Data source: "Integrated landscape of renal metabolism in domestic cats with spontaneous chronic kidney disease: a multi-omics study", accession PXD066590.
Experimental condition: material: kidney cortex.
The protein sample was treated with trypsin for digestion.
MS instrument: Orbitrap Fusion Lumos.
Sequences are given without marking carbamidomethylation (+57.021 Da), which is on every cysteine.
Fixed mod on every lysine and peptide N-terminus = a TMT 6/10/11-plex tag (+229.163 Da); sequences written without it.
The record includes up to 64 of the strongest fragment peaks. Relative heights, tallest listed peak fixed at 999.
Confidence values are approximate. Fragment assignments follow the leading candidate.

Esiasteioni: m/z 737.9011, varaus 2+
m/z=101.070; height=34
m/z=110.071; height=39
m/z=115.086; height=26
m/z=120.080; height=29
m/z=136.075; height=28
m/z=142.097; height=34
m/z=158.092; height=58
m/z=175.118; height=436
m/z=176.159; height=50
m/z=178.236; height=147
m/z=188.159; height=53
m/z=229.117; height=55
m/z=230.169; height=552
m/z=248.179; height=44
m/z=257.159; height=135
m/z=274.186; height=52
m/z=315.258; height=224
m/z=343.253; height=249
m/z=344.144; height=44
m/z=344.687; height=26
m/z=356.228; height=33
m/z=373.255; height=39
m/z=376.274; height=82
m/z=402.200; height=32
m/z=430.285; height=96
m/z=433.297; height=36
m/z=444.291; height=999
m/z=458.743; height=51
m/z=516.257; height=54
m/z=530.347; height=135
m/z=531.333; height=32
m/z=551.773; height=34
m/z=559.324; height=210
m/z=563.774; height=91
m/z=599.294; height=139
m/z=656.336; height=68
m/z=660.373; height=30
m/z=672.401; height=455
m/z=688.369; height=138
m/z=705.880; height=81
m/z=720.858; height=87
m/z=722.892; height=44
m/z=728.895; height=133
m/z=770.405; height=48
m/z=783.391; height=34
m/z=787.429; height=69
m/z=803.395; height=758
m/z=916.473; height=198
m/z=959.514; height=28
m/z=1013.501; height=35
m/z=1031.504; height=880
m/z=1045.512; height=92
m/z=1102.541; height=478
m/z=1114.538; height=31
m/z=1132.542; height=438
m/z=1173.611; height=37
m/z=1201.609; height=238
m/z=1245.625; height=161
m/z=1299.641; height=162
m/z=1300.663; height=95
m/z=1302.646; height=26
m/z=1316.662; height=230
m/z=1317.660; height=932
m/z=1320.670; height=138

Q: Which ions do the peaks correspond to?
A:
175.118  y1 +R
274.186  y2 +V
373.255  y3 +V
916.473  y8
458.743  y8++
1045.512  y9 +E
430.285  b2 +TV
559.324  b3 +E
1102.541  b8
1201.609  b9 +V
1300.663  b10 +V
158.092  y1-NH3
257.159  y2-NH3
356.228  y3-NH3
531.333  a3
1173.611  a9
728.895  prec-H2O++
230.169  whole tag

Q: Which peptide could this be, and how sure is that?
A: TVEVADEEVVR
P(correct): 95%
Could also be: n/a

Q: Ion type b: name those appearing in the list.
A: b2, b3, b8, b9 and b10.